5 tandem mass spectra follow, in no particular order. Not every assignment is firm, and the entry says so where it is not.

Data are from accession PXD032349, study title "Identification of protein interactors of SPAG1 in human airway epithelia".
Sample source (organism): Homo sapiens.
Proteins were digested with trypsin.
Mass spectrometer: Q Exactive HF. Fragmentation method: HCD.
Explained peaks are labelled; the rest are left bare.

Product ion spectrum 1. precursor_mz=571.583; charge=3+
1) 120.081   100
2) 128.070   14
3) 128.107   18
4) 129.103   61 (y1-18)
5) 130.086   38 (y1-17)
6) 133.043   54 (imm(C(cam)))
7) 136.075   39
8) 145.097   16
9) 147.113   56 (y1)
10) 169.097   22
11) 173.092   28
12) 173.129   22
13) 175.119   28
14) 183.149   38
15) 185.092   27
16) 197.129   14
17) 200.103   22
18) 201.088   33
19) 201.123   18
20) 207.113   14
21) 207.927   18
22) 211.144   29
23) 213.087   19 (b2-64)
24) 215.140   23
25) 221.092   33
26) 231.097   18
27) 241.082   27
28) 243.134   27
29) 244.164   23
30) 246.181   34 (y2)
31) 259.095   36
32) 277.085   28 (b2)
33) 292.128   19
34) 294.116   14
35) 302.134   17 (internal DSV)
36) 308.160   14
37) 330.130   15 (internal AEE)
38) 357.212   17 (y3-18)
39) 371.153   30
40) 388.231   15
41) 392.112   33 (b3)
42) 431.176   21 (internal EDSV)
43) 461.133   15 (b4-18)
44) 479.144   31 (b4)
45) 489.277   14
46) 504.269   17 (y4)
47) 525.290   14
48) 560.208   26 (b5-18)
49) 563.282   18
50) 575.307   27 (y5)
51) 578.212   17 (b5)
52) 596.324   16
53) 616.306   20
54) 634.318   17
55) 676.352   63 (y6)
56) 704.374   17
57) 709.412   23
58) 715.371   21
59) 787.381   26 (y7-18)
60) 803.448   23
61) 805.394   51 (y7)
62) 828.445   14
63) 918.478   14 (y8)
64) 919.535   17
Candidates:
* M(ox)EDSVGC(cam)LETAEEVK, 99%
Monoisotopic mass: 1711.7281 Da
Bond coverage: 11 of 14
Protein: Myosin-9 (MYH9, P35579)
Neutral mass: 1711.727 Da

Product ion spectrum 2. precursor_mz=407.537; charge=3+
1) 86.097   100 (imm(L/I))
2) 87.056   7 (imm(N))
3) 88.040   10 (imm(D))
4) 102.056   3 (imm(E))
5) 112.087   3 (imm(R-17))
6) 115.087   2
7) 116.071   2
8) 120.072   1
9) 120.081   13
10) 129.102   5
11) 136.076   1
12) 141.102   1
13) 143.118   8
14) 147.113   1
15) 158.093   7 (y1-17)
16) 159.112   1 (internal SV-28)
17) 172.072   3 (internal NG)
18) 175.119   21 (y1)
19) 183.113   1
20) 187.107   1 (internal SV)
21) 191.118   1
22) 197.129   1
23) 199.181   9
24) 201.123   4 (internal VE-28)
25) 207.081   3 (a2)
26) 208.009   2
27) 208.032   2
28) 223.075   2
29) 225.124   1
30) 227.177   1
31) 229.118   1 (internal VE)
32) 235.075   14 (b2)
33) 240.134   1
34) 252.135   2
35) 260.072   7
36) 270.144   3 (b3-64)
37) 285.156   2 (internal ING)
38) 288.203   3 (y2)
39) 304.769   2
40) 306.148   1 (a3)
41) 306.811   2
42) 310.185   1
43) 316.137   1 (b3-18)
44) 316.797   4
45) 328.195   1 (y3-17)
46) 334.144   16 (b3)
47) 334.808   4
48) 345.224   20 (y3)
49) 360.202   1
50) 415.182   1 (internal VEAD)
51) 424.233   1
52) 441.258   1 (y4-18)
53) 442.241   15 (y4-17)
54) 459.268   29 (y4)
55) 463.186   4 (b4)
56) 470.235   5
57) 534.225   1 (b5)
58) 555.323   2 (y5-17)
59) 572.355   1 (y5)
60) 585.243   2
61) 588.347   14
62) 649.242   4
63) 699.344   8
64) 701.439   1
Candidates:
* M(ox)SVEADINGLR, 99%
Monoisotopic mass: 1219.5867 Da
Bond coverage: 9 of 10
Neutral mass: 1219.589 Da

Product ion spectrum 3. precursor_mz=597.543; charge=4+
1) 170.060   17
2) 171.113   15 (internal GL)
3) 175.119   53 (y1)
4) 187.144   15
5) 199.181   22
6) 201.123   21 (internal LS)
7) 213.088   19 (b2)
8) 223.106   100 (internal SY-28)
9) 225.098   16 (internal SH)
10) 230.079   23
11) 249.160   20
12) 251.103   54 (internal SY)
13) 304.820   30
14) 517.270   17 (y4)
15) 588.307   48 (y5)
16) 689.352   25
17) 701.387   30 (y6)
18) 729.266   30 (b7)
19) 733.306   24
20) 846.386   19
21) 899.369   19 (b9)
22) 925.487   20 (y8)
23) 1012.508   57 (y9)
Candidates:
* DPDQTDGLGLSYLSSHIANVER, 90%
Monoisotopic mass: 2386.1401 Da
Bond coverage: 9 of 21
Protein: Gelsolin (GSN, P06396)
Neutral mass: 2386.143 Da

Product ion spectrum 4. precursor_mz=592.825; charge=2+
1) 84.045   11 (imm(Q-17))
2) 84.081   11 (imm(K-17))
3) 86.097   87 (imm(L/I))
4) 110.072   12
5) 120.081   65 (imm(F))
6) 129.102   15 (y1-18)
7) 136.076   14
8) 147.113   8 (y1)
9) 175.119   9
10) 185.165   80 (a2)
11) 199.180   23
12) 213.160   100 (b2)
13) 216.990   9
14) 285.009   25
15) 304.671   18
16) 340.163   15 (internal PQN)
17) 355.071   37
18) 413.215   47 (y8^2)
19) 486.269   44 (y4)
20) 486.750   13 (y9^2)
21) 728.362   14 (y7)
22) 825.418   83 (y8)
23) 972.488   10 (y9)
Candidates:
* VLFPGNAPQNK, 99%
Monoisotopic mass: 1183.6350 Da
Bond coverage: 5 of 10
Protein: Microtubule-associated protein 1A (MAP1A, P78559)
Neutral mass: 1183.635 Da

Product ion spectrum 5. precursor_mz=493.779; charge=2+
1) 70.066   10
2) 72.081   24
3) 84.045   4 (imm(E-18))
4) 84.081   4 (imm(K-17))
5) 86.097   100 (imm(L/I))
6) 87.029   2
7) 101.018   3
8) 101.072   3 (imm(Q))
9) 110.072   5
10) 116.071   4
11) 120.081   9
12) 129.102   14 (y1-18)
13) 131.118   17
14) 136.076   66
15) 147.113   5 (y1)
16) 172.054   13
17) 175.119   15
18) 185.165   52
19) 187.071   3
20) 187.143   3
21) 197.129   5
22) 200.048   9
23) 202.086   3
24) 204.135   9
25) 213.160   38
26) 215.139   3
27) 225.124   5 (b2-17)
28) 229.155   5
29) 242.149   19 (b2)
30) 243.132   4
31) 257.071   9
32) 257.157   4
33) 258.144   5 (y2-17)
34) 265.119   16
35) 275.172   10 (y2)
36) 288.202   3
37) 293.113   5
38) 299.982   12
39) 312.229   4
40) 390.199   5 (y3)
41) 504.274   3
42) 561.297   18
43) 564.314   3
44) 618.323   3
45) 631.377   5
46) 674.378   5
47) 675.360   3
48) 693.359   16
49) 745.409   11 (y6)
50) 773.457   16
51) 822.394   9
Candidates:
* LQLEIDQK, 50%
* another sequence or form, 50%
Neutral mass: 985.543 Da